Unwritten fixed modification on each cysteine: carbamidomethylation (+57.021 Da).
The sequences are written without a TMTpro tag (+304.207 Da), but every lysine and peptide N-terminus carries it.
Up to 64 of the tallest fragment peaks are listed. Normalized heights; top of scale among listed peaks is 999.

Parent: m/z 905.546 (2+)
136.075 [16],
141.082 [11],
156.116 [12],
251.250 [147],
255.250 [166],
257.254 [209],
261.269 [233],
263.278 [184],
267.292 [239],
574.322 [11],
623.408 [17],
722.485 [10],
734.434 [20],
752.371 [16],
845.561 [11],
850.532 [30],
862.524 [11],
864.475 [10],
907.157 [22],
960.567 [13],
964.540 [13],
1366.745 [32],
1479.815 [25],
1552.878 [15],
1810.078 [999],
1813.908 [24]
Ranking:
* VTVQLDQVTAK - fairly high
Mods: only the fixed ones
Formula: C68[13C]14H142N16[15N]4O24
Explained intensity: 3%
Cleavages seen: 3 of 10
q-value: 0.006
Precursor neutral mass: 1809.077 Da
Order taken from the database: V1-D6, T9-K11
Ion assignments: 623.408 [y3] | 722.485 [y4] | 850.532 [y5] | 960.567 [b6]

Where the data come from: The analysed material came from Cricetulus griseus. Experimental condition: run type: fraction series; strain: CHO-K1 GS; material: cells; extract: tryptic peptides, high pH reversed-phase fraction; fraction: fraction 3. Cleaved with trypsin. The measurements were made on timsTOF Pro.